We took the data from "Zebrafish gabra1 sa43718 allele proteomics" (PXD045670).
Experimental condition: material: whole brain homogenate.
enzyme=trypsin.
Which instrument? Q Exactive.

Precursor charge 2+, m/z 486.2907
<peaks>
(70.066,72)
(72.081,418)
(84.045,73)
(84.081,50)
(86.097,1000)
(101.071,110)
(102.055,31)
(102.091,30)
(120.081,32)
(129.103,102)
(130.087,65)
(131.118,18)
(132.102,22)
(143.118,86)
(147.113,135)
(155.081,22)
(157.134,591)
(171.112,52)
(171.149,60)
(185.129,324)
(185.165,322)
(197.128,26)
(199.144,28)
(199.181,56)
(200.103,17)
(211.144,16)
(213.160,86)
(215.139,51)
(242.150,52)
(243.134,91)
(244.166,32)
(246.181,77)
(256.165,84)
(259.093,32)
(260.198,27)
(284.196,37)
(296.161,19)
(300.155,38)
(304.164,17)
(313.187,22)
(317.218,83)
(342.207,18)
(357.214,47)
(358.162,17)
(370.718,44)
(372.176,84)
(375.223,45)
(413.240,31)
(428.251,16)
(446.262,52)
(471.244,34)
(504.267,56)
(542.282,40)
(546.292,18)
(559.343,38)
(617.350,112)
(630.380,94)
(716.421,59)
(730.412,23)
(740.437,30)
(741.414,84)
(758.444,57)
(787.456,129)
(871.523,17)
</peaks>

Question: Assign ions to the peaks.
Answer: 147.113 (y1); 246.181 (y2); 375.223 (y3); 504.267 (y4); 617.350 (y5); 716.421 (y6); 787.456 (y7); 185.129 (b2); 256.165 (b3); 129.103 (y1-H2O); 130.087 (y1-NH3); 357.214 (y3-H2O); 157.134 (a2); 143.118 (AV-CO internal); 171.112 (AV internal); 215.139 (LE-CO internal); 243.134 (LE internal); 259.093 (EE internal); 284.196 (LAV internal); 358.162 (EEV internal); 372.176 (LEE internal); 413.240 (AVLE internal); 471.244 (VLEE internal); 72.081 (immonium V); 84.045 (immonium E-H2O); 84.081 (immonium K-NH3); 86.097 (immonium L/I); 102.055 (immonium E)

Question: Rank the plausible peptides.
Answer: ALAVLEEVK [near certain]
Probably mixed in: VLQALEGLK (2+, m/z 485.80): 213.160 (b2); 260.198 (y2); 317.218 (y3); 446.262 (y4); 559.343 (y5); 630.380 (y6); 758.444 (y7); 871.523 (y8)